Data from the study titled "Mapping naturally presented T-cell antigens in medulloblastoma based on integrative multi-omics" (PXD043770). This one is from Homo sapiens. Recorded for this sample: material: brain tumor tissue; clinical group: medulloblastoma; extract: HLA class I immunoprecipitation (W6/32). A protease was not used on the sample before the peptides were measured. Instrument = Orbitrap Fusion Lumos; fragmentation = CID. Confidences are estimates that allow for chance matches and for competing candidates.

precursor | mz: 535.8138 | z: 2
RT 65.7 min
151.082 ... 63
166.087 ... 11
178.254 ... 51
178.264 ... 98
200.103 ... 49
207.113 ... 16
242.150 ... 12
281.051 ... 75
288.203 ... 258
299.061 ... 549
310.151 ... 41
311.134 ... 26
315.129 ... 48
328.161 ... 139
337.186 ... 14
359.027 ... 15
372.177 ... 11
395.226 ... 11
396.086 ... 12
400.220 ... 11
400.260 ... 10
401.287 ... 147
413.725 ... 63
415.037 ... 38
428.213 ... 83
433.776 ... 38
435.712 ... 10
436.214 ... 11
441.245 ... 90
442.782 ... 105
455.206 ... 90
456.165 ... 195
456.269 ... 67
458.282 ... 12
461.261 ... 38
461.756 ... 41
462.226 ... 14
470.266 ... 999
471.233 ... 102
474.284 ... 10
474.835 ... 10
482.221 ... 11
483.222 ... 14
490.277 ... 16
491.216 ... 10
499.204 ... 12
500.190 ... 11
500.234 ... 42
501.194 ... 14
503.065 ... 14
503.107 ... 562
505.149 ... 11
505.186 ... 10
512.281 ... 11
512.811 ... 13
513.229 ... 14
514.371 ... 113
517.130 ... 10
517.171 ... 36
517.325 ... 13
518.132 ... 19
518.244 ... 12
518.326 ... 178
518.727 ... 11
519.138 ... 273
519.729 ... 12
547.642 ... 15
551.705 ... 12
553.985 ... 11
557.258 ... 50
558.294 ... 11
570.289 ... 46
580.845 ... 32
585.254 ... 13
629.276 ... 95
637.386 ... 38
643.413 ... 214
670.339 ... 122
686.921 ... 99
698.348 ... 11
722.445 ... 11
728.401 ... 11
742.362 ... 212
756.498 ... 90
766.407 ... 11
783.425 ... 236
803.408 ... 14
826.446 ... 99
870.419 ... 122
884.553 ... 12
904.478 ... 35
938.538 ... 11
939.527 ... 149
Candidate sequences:
- GEQIEIIRI: near certain, 99%
Precursor error: -0.1 ppm | Explained intensity: 40% | Bonds covered: 7 of 8 | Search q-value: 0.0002 | Species: Homo sapiens | Measured neutral mass: 1069.613 Da
Annotation:
mz,ion
288.203,y(2)
401.287,y(3)
514.371,y(4)
643.413,y(5)
756.498,y(6)
884.553,y(7)
442.782,y(7)²⁺
315.129,b(3)
428.213,b(4)
557.258,b(5)
670.339,b(6)
783.425,b(7)
939.527,b(8)
470.266,b(8)²⁺
433.776,y(7)-H2O²⁺
461.261,b(8)-H2O²⁺
461.756,b(8)-NH3²⁺
400.220,a(4)
500.234,int(EQIE)